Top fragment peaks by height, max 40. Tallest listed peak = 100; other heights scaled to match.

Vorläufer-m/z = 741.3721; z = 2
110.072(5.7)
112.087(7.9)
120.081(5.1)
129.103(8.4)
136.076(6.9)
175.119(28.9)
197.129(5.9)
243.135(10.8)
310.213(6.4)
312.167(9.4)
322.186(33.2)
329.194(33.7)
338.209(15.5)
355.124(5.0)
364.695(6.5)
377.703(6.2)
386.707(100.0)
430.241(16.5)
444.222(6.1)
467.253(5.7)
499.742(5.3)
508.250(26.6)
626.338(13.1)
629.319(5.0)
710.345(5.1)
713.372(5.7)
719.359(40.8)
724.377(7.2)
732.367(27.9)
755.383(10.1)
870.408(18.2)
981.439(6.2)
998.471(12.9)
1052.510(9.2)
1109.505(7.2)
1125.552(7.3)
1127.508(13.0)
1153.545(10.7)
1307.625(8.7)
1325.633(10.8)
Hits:
- [Gln->pyro-Glu]-QIIEQDEGRTPGR [0.99]
PTMs: cyclisation to pyroglutamate on the N-terminus
Elemental formula: C61H100N20O23
Theoretical neutral mass: 1480.7270 Da
Precursor error: +1.8 ppm
Measured neutral mass: 1480.730 Da
Order not fixed by the main ion series: Q1-I2, G8-R9, P11-G12
Identified fragments: 112.087 R-17 immonium; 175.119 y1; 197.129 a2; 243.135 IE internal; 310.213 a3; 312.167 y3-17; 322.186 y6(2+); 329.194 y3; 338.209 b3; 377.703 y7-18(2+); 386.707 y7(2+); 430.241 y4; 444.222 y8(2+); 467.253 b4; 499.742 y9-17(2+); 508.250 y9(2+); 626.338 y6-17; 629.319 y11(2+); 732.367 p-18(2+); 755.383 y7-17; 870.408 y8-17; 998.471 y9-17; 1052.510 b9; 1125.552 a10; 1127.508 y10-17; 1153.545 b10; 1307.625 b12

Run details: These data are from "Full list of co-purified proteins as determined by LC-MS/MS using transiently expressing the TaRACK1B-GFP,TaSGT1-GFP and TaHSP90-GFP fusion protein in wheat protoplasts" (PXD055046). Organism: Triticum aestivum. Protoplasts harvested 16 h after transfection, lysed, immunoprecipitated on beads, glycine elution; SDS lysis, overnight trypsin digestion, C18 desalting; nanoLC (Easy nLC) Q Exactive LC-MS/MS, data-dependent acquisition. Sample conditions: material: protoplasts; genotype: transient expression of TaSGT1-GFP; treatment: bait TaSGT1-GFP; time: 16 h after transfection; extract: immunoprecipitation eluate. Enzyme: trypsin. Precursor fragmentation: HCD.